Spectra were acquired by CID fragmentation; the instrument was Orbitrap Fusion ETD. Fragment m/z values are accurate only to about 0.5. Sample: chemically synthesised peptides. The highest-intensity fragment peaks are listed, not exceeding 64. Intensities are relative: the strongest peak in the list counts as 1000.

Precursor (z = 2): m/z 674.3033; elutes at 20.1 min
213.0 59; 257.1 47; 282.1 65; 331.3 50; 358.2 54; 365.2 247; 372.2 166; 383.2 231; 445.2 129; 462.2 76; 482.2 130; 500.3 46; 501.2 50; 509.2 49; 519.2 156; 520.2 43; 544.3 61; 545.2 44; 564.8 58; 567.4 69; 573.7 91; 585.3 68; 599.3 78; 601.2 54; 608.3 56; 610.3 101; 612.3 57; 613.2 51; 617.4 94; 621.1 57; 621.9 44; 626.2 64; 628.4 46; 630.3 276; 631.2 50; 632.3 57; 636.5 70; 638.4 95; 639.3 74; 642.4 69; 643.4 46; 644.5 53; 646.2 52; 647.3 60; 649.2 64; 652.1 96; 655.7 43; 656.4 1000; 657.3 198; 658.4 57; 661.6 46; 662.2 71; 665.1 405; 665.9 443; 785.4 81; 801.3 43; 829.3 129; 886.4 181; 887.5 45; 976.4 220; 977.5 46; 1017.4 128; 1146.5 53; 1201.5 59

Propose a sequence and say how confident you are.
NSEMTEHFPQK
Assignment confidence: confident

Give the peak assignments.
257.1 y2-H2O
331.3 b3
372.2 y3
445.2 b4-NH3
462.2 b4
509.2 y8²⁺
519.2 y4
520.2 y4 13C
573.7 y9²⁺
617.4 y10²⁺
638.4 y5-H2O
656.4 y5
657.3 y5 13C
665.1 prec-H2O²⁺
785.4 y6
801.3 a7
829.3 b7
886.4 y7
887.5 y7 13C
976.4 b8
977.5 b8 13C
1017.4 y8
1146.5 y9
1201.5 b10

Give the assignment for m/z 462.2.
mz=462.2; ion=b4; description=the first 4 residues (NSEM), charge 1+

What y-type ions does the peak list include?
y3, y4, y5, y6, y7, y8, y9 and y10.

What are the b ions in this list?
b3, b4, b7, b8 and b10.

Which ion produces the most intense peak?
The peak at m/z 656.4 is assigned to y5, which represents the last 5 residues (HFPQK), charge 1+.